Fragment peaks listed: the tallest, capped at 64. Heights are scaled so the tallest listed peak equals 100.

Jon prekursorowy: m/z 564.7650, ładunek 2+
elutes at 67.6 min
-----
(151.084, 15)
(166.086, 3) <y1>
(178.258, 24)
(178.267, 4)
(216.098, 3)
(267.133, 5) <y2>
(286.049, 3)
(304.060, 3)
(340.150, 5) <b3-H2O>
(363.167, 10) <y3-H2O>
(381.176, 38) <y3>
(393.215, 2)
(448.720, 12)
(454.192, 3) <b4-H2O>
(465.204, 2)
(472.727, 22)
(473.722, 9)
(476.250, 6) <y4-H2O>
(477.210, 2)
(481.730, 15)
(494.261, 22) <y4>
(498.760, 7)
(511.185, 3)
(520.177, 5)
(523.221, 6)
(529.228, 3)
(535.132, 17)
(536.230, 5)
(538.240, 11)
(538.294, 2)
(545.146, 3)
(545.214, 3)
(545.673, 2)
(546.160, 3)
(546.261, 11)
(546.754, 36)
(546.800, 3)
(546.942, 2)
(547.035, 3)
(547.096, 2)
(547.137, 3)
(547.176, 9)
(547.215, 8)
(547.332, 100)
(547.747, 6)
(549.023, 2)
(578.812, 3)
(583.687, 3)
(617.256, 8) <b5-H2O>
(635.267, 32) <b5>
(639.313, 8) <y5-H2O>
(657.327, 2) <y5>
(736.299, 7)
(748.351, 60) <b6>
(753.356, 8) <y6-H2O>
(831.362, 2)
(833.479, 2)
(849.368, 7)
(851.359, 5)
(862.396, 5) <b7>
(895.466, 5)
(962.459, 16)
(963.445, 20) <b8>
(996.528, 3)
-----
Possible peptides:
* EEVNYINTF (high)
Modifications: none; Formula: C51H73N11O18; Mass error: +1.7 ppm; Explained intensity: 36%; Cleavages seen: 5 of 8; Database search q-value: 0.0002; Protein match: G1/S-specific cyclin-E2 (CCNE2, O96020); Organism: Homo sapiens

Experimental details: The sample was sourced from Homo sapiens. Sample details: material: brain tumor tissue; clinical group: medulloblastoma; extract: HLA class I immunoprecipitation (W6/32). Note that the peptides were measured with no protease digestion. The instrument in this experiment was Orbitrap Fusion Lumos; ions were fragmented by CID.